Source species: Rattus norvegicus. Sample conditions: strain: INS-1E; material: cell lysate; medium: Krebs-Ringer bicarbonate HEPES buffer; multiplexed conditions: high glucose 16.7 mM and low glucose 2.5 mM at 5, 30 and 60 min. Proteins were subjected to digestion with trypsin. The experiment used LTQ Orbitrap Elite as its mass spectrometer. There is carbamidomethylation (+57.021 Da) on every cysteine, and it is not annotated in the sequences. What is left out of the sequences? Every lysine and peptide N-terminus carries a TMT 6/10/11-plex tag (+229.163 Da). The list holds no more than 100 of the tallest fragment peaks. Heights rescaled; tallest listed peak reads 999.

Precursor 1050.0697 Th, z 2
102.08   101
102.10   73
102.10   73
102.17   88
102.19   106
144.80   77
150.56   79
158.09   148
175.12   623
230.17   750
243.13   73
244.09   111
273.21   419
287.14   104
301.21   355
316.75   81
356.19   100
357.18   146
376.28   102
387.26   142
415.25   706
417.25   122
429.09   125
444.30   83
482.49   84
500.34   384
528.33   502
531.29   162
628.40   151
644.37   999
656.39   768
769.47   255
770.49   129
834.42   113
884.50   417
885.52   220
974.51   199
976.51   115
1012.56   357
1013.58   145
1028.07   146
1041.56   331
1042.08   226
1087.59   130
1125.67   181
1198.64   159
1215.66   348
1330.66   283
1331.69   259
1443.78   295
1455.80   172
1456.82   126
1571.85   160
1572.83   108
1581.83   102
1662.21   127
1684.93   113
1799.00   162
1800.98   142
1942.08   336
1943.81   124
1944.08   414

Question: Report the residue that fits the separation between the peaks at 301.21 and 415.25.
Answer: They sit 114.04 apart, and that matches asparagine (N) (residue mass 114.04).

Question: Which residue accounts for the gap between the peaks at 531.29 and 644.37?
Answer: The gap comes to 113.08. The residue that fits is leucine or isoleucine (L/I), residue mass 113.08.

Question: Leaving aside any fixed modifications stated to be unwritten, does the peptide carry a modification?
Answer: The answer is no.

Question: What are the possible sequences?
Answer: ANLQIDQINTDLNLER
Match confidence: 0.99

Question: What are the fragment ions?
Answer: 158.09 -> y1-NH3 | 175.12 -> y1 | 230.17 -> cleaved tag | 243.13 -> internal-LE | 244.09 -> internal-DQ | 273.21 -> a1 | 287.14 -> y2-NH3 | 301.21 -> b1 | 356.19 -> internal-NLQ | 357.18 -> internal-QID | 387.26 -> a2 | 415.25 -> b2 | 417.25 -> y3 | 500.34 -> a3 | 528.33 -> b3 | 531.29 -> y4 | 644.37 -> y5 | 656.39 -> b4 | 769.47 -> b5 | 884.50 -> b6 | 1012.56 -> b7 | 1041.56 -> precursor-NH3^2+ | 1330.66 -> y11

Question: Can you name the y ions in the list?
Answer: y1, y3, y4, y5 and y11.